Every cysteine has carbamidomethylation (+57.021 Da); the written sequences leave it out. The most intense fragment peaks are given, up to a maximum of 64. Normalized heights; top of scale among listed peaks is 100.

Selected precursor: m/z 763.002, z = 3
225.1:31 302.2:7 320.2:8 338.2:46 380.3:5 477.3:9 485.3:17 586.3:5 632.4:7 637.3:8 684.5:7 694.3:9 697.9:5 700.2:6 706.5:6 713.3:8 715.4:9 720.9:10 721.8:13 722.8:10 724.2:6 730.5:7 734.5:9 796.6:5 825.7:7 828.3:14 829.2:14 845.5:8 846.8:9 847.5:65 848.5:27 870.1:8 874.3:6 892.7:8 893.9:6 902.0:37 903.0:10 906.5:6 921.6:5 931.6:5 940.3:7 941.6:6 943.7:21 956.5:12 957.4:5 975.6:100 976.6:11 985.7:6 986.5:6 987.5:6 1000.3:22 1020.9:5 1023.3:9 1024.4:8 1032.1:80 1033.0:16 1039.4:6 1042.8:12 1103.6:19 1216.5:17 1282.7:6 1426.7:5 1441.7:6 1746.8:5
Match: SHLFFCTREM[+15.9949]DPICGTN[+0.9840]GK - probable
Formula: C96H147N27O32S3
Matched intensity: 56%
Cleavages seen: 9 of 18
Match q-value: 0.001
Interpreted peaks: [(975.6, "y16++"), (1032.1, "y17++"), (847.5, "y8"), (338.2, "b3"), (902.0, "y15++"), (225.1, "b2"), (848.5, "y8 13C"), (485.3, "b4"), (828.3, "y14++"), (1042.8, "b17++"), (720.9, "b11++"), (1023.3, "y17-H2O++"), (477.3, "y5"), (320.2, "b3-H2O"), (637.3, "y6"), (632.4, "b5"), (302.2, "y3-NH3"), (697.9, "y12++")]

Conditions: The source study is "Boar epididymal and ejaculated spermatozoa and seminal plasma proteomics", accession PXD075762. Species: Sus scrofa domesticus. Sample conditions: strain: Pietrain; material: ejaculated spermatozoa; health: mature fertile; fraction: gel band 18; extract: SDS extraction, SDS-PAGE in-gel tryptic digest. Digest: trypsin. Acquisition: CID on LTQ Orbitrap Velos. Fragment tolerance: 0.5 m/z.